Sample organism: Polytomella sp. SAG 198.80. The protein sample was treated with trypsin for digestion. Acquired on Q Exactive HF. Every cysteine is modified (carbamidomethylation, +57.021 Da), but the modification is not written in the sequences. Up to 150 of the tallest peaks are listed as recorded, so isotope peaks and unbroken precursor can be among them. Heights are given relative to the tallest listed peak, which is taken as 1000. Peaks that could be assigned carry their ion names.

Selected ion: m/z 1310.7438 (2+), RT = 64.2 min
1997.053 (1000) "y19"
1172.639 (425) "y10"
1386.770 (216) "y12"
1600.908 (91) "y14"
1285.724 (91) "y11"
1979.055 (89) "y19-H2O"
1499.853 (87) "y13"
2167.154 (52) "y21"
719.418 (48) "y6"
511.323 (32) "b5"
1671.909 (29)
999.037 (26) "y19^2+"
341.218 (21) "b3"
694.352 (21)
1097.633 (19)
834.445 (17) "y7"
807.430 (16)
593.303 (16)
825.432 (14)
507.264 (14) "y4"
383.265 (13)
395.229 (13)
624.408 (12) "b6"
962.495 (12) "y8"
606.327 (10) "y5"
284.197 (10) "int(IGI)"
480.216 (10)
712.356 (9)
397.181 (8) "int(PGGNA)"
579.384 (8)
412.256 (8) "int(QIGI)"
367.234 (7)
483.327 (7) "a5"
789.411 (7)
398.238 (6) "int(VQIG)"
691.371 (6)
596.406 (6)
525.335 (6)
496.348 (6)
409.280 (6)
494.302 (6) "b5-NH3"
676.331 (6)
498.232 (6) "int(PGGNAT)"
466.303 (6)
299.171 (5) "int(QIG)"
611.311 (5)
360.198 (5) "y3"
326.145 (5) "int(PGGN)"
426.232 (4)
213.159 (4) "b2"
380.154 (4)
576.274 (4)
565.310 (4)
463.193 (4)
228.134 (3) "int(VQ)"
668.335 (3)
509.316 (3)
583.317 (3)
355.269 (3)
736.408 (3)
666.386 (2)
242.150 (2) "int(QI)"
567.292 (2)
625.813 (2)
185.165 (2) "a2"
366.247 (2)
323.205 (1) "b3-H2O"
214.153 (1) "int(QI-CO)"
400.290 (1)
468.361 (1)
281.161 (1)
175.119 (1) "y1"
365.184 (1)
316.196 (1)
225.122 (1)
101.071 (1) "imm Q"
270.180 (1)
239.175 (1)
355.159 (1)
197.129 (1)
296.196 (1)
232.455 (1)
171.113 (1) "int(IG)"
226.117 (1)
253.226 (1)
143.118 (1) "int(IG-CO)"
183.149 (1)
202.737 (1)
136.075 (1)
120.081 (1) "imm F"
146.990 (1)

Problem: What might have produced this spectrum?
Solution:
1. LVQIGIPGGNATITLPLQDIVFGQR | 99%